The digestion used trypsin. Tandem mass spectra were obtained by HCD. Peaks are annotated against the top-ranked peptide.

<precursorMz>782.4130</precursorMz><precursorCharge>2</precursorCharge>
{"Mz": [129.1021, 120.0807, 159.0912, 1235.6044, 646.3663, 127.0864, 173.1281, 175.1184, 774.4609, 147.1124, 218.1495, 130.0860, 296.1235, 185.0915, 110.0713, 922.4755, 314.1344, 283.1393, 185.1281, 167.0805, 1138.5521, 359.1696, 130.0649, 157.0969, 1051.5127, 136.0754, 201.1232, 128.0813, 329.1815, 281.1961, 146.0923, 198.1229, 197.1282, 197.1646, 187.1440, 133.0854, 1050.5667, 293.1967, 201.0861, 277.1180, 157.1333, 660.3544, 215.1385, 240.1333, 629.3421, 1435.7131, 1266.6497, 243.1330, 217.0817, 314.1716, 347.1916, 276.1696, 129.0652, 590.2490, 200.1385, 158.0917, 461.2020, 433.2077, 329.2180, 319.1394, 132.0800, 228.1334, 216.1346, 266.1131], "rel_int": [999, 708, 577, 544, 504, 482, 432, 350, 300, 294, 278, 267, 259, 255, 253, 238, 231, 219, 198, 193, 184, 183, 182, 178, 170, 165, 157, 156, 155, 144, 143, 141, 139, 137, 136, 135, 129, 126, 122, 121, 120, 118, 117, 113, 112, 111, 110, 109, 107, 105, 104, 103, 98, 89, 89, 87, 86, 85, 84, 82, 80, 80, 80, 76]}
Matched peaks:
imm. F	120.0807
y10	1235.6044
y5	646.3663
y1	175.1184
int. PSE-H2O	296.1235
y7	922.4755
int. PSE	314.1344
y9	1138.5521
int. PFN	359.1696
y8	1051.5127
b2-H2O	198.1229
y5-NH3	629.3421
y12	1435.7131
int. PSEFE	590.2490
y1-NH3	158.0917
int. PSEF	461.2020
b3	329.2180
b2	216.1346
Proposed peptides: {"KSLPSEFEPFNLR": "very high, 99%"}
Formula: C72H110N18O21 | Monoisotopic mass: 1562.8093 Da | Error: +1.4 ppm | Bonds covered: 8 of 12 | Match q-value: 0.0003 | Residues whose order the peaks leave open: F7-E8, P9-L12